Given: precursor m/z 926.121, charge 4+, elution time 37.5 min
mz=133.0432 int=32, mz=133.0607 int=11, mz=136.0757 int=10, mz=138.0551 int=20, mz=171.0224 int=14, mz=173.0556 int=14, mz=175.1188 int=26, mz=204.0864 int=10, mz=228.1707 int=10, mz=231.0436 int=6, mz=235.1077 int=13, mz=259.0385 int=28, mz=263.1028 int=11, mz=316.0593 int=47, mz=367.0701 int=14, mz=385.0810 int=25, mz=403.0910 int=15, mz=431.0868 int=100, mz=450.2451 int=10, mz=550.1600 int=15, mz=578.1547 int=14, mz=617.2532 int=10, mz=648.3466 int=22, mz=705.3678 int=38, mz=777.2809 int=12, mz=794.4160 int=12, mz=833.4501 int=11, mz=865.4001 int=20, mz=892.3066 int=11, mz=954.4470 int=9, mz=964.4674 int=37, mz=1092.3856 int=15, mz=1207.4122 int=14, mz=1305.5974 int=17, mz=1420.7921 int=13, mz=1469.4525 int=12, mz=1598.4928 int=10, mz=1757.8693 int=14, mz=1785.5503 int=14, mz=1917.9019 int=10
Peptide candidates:
- C(pyrocam)DGDFDC(cam)EDRTDEADC(cam)PAKRPEDVC(cam)GPTQFR 75%
- anything else 25%
Observed mass: 3700.455 Da
Assigned peaks: 431.0868 b4 | 316.0593 b3 | 705.3678 y6 | 964.4674 y8 | 133.0432 immonium C(cam) | 259.0385 b2 | 175.1188 y1 | 648.3466 y5 | 865.4001 y7 | 1305.5974 y11 | 550.1600 a5 | 403.0910 a4 | 173.0556 DG internal | 578.1547 b5 | 1757.8693 y15 | 235.1077 DF-CO internal | 1469.4525 b12 | 263.1028 DF internal | 1917.9019 y16 | 450.2451 y3 | 1598.4928 b13 | 231.0436 a2

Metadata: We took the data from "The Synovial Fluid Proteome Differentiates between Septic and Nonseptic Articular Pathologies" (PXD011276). Taxonomy: Equus caballus. Sample conditions: material: synovial fluid; health: osteoarthritis; extract: ProteoMiner low-abundance protein enrichment, on-bead tryptic digest. The protease here was trypsin. Acquisition was done on Q Exactive.